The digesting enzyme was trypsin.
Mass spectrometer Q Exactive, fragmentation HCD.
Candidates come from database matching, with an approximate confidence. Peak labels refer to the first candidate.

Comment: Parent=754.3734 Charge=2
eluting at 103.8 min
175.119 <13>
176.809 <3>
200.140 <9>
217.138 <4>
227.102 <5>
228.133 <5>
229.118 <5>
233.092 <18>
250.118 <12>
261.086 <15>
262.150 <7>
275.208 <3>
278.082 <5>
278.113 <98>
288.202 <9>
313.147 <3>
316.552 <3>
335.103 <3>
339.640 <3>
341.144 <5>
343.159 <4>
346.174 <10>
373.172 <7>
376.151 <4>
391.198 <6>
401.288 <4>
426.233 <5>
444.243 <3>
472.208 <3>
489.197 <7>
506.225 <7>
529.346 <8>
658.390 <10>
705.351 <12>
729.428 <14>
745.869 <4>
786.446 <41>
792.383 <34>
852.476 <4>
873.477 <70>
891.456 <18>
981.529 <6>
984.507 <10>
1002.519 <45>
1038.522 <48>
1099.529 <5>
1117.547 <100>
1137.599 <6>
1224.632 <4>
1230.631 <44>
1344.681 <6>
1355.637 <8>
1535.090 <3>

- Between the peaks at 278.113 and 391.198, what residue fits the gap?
  A residue mass of 113.084, that of leucine or isoleucine (L/I), matches the observed gap of 113.085.

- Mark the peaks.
  - 175.119: y1
- 288.202: y2
- 401.288: y3
- 529.346: y4
- 658.390: y5
- 729.428: y6
- 786.446: y7
- 873.477: y8
- 1002.519: y9
- 1117.547: y10
- 1230.631: y11
- 1344.681: y12
- 278.113: b2
- 391.198: b3
- 506.225: b4
- 984.507: y9-18
- 1099.529: y10-18
- 261.086: b2-17
- 489.197: b4-17
- 250.118: a2
- 200.140: int NI-28
- 228.133: int NI
- 229.118: int ID
- 343.159: int NID

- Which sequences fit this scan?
  YNIDESGAEQILR
Chance of being right: 99%